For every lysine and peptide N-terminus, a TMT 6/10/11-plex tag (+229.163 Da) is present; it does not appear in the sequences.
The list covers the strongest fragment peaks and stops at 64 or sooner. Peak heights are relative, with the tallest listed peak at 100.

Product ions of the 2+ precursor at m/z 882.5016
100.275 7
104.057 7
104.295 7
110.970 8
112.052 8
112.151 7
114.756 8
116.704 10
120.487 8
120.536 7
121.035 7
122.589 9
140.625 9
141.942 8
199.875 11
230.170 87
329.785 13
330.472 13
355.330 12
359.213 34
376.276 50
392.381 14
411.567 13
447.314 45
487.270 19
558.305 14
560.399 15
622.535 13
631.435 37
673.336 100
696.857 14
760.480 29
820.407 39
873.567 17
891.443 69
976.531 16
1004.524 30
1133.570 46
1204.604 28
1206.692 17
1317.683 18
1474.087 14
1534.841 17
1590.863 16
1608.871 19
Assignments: 230.170 whole tag, 359.213 b(1), 376.276 y(1), 447.314 y(2), 487.270 b(2), 558.305 b(3), 560.399 y(3), 631.435 y(4), 673.336 b(4), 760.480 y(5), 820.407 b(5), 873.567 y(6), 891.443 b(6), 976.531 a(7), 1004.524 b(7), 1133.570 b(8), 1204.604 b(9), 1206.692 y(9), 1317.683 b(10)
Possible sequences:
- EQADFAIEALAK [50%]
- EQADFALEALAK [50%]

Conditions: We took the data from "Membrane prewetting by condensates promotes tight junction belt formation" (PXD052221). Taxon: Canis lupus familiaris. Conditions of this sample: strain: MDCK-II. For digestion, trypsin was used. The mass spectrometer was Orbitrap Fusion Lumos.